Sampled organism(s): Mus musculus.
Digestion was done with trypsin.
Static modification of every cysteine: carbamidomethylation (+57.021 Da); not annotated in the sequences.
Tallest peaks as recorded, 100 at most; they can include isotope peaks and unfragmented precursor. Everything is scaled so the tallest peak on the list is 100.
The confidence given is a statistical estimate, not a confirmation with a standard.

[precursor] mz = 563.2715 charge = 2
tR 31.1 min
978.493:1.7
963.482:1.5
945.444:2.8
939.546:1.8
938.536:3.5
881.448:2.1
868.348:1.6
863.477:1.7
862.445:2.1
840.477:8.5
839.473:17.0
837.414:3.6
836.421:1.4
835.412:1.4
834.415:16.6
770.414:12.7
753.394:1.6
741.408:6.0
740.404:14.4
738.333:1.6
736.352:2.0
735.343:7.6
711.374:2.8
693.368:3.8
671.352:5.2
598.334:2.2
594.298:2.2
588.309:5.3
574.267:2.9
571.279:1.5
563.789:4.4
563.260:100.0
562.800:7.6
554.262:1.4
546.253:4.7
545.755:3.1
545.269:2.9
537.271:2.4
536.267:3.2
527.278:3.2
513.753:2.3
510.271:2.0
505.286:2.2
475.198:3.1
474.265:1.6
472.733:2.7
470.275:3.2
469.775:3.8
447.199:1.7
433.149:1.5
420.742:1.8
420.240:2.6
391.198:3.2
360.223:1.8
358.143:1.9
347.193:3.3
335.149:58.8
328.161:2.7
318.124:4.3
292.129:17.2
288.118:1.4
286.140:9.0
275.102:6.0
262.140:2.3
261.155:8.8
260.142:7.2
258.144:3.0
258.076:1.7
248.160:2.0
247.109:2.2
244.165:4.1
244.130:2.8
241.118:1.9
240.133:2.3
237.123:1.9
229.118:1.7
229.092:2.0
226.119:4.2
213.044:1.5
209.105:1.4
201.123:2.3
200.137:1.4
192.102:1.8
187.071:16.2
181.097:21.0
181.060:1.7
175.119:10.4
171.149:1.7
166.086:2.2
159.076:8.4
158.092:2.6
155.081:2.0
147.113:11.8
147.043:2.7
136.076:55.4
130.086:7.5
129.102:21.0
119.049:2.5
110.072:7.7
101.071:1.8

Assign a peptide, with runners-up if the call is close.
YQVM(ox)NNVNK
Conf.: very high

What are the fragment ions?
| m/z | ion |
|---|---|
| 101.07 | Q immonium |
| 129.10 | y1-H2O |
| 130.09 | y1-NH3 |
| 136.08 | Y immonium |
| 147.11 | y1 |
| 244.13 | y2-NH3 |
| 261.16 | y2 |
| 275.10 | b2-NH3 |
| 292.13 | b2 |
| 328.16 | internal NNV |
| 360.22 | y3 |
| 391.20 | b3 |
| 474.27 | y4 |
| 475.20 | internal VM(ox)NN |
| 554.26 | p-H2O++ |
| 571.28 | y5-NH3 |
| 588.31 | y5 |
| 735.34 | y6 |
| 736.35 | y6 13C |
| 770.41 | y7-CH4SO |
| 834.42 | y7 |
| 835.41 | y7 13C |
| 836.42 | y7 13C2 |
| 945.44 | y8-NH3 |
Probable second peptide in the scan: DAVVGRPPADK [z=2] - b2 187.07, y2 262.14, b3 286.14, y5 527.28, b6 598.33, y7 740.40, y8 839.47, b9 863.48, y9 938.54, b10 978.49